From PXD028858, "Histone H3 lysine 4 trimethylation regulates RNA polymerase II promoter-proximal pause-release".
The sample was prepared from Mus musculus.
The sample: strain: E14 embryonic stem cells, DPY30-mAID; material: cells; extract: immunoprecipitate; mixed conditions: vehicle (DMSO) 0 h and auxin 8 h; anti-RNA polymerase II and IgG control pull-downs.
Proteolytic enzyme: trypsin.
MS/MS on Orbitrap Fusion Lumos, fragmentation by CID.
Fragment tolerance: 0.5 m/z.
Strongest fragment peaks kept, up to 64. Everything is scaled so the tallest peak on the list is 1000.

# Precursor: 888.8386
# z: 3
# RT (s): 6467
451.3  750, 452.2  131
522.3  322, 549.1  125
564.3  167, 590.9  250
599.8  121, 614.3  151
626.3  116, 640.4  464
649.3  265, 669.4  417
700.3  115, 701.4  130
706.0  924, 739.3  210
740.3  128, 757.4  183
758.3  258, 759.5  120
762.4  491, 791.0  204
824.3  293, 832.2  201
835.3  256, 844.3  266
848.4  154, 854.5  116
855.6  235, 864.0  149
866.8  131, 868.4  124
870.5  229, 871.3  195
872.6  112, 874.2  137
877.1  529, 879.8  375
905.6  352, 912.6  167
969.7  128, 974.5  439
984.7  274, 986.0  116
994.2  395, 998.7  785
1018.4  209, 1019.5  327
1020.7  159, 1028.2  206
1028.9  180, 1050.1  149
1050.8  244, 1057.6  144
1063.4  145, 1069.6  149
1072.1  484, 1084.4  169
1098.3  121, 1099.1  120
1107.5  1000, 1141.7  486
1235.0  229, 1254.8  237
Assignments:
451.3,y1+
522.3,y2+
669.4,y3+
855.6,y4+
969.7,y5+
1141.7,y7+
1254.8,y8+
649.3,b9++
706.0,b10++
762.4,b11++
791.0,b12++
848.4,b13++
905.6,b14++
1072.1,b16++
1107.5,b17++
640.4,b9-H2O++
626.3,a3+
998.7,b6+ or b15++
452.2,y1+ M+1
Putative IDs: {"(tmtpro)-LVHTNEVTVLLGDNWFAK(tmtpro)": "very high, 99%"}
Formula: C111[13C]14H196N26[15N]4O33
Intensity explained: 47%
Observed mass: 2663.494 Da
Order not fixed by the main ion series: L1-V9